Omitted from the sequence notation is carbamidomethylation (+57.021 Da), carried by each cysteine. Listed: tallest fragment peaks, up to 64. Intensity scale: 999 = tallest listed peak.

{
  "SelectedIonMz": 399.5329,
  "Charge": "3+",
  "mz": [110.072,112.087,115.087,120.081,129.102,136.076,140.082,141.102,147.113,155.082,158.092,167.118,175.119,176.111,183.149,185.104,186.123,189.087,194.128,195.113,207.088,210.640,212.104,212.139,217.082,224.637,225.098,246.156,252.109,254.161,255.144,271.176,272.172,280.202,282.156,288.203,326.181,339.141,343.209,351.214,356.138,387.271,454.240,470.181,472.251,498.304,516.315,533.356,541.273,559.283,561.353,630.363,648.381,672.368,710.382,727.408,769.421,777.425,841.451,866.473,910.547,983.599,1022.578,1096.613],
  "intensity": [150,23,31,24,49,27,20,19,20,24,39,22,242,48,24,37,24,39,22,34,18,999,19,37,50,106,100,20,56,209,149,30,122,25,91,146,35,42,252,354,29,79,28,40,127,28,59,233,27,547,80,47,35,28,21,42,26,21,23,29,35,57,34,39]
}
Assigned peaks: immonium H 110.07, immonium R-NH3 112.09, y1-NH3 158.09, y1 175.12, y2-NH3 271.18, y2 288.20, b3 356.14, y3 387.27, b4 470.18, y4-H2O 498.30, y4 516.32, y5 630.36, y6-NH3 710.38, y6 727.41, y7 841.45
ID: MSHNPNEVIR
Estimated probability: 99%
Mods: none
Monoisotopic mass: 1195.5768 Da
Precursor error: +0.1 ppm
Matched intensity: 18%
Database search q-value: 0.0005
Measured neutral mass: 1195.577 Da
Order not shown by the fragments: M1-H3

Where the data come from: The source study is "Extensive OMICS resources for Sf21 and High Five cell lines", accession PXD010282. The study's record names Spodoptera frugiperda and Trichoplusia ni. Sample details: strain: Sf21; material: cells; extract: tryptic peptides, high pH reversed-phase prefractionated; method: MaxQuant Andromeda peak list, HCD FTMS. Proteolysis was carried out with trypsin. Fragment m/z values are singly charged equivalents where a charge could be assigned, and as recorded otherwise.